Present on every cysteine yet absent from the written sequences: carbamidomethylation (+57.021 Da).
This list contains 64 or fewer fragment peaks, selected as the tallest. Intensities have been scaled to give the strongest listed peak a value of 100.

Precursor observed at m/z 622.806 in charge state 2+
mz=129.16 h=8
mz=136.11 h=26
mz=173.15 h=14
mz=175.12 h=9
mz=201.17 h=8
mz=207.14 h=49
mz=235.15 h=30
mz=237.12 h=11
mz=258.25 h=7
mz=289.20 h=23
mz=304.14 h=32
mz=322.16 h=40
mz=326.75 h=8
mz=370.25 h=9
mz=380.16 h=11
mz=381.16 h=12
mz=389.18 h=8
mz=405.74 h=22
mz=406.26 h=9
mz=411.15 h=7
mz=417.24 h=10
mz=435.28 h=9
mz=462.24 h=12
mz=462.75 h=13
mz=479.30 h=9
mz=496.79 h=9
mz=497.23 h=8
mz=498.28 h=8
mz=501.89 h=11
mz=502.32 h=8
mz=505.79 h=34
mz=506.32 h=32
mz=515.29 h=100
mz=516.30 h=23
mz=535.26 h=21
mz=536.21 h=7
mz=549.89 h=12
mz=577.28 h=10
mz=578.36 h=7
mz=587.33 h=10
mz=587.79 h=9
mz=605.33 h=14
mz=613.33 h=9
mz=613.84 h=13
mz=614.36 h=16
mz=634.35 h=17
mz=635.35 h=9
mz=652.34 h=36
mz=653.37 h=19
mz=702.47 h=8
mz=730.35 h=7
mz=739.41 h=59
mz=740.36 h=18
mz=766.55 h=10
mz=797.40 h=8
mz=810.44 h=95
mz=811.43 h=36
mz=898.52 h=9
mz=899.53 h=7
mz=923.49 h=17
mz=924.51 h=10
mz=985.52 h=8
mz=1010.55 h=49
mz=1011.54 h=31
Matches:
* AYSIASHPENR | firm
PTMs: none; Chemical formula: C53H81N17O18; Monoisotopic mass: 1243.5945 Da; Matched intensity: 73%; Bond coverage: 9 of 10; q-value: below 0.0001; Precursor neutral mass: 1243.597 Da; Order taken from the database: P8-E9
Fragment assignments:
ion	m/z
Imm-Y	136.11
y1	175.12
a2	207.14
b2	235.15
y2	289.20
b3-H2O	304.14
b3	322.16
y5²⁺	326.75
y6²⁺	370.25
y7²⁺	405.74
b4-H2O	417.24
b4	435.28
y8²⁺	462.24
y9²⁺	505.79
b5	506.32
y4	515.29
y4 13C	516.30
y10²⁺	587.33
prec-H2O²⁺	613.84
y5-H2O	634.35
y5	652.34
y5 13C	653.37
b7	730.35
y6	739.41
y6 13C	740.36
y7	810.44
y7 13C	811.43
y8	923.49
y8 13C	924.51
y9	1010.55
y9 13C	1011.54

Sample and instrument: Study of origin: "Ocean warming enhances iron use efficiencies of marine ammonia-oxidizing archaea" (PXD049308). The sample originates from Nitrosopumilus maritimus SCM1. Recorded for this sample: strain: SCM1; material: whole cells; medium: trace metal clean medium with 1 mM ammonia. Protease: trypsin. The instrument used was Orbitrap Fusion. Fragments were measured at unit resolution, so match them within 0.5 m/z.